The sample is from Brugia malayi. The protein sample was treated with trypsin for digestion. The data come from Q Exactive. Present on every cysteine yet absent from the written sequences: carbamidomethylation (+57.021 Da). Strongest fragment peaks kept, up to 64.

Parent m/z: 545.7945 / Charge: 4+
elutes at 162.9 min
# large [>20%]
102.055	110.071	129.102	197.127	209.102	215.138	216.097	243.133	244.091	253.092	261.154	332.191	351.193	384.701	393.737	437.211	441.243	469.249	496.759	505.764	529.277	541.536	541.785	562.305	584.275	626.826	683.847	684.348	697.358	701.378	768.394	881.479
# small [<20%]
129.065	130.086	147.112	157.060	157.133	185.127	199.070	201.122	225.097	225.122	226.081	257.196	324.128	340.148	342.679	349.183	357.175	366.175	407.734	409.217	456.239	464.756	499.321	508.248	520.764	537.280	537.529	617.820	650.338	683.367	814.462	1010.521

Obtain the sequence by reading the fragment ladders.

The 4+ precursor at m/z 545.7945 corresponds to a neutral mass of 2179.149 Da.

The y ions, taken from the C-terminus, build up from water plus a proton (19.018):
y1 147.112: +128.094 = K
y2 261.154: +114.042 = N
y3 332.191: +71.037 = A
y4 469.249: +137.058 = H
y5 584.275: +115.026 = D
y6 697.358: +113.083 = L/I
y7 768.394: +71.036 = A
y8 881.479: +113.085 = L/I
y9 1010.521: +129.042 = E
Gap from the last y ion to MH+: 1169.64 = residues not identified by this step

From the N-terminus, the b series, with one proton (1.007) as its origin:
b2 257.196: +256.189 = maybe K + K
b4 499.321: +242.125 = a gap consistent with E + L/I, or K + N
b6 701.378: +202.057 = a gap consistent with D + S
b7 814.462: +113.084 = L/I

Joining the ladders at b 814.462 and y 1010.521: 356.18 = residues not identified by this step

Combined: [256.189][242.125][202.057]L[356.18]ELALDHANK. These steps give only the mass of each gap. Leu and Ile weigh the same, so both are written L.

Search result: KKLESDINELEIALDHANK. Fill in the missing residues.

256.189: KK, 256.190 by calculation
242.125: LE, 242.127 by calculation
202.057: SD, 202.059 by calculation
356.18: NEL, 356.170 by calculation
The whole peptide comes to 2179.148 Da, against 2179.149 measured.

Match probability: 99%
Marked peaks: {"147.11": "y1", "261.15": "y2", "332.19": "y3", "469.25": "y4", "584.28": "y5", "697.36": "y6", "349.18": "y6++", "768.39": "y7", "384.70": "y7++", "881.48": "y8", "441.24": "y8++", "1010.52": "y9", "505.76": "y9++", "562.31": "y10++", "626.83": "y11++", "683.85": "y12++", "257.20": "b2", "129.10": "b2++", "499.32": "b4", "701.38": "b6", "351.19": "b6++", "814.46": "b7", "407.73": "b7++", "464.76": "b8++", "529.28": "b9++", "650.34": "b11++", "130.09": "y1-NH3", "496.76": "y9-H2O++", "617.82": "y11-H2O++", "683.37": "b6-H2O", "684.35": "b6-NH3", "342.68": "b6-NH3++", "520.76": "b9-NH3++", "541.54": "prec-NH3++++", "157.13": "internal-IA-CO", "185.13": "internal-IA", "209.10": "internal-HA", "215.14": "internal-LE-CO", "216.10": "internal-NE-CO", "225.10": "internal-DH-CO", "225.12": "internal-LE-H2O", "226.08": "internal-NE-H2O", "243.13": "internal-LE", "244.09": "internal-NE", "253.09": "internal-DH", "324.13": "internal-DHA", "357.18": "internal-INE", "366.18": "internal-LDH", "437.21": "internal-ALDH", "102.06": "imm. E", "110.07": "imm. H", "541.79": "prec-NH3++++ 13C"}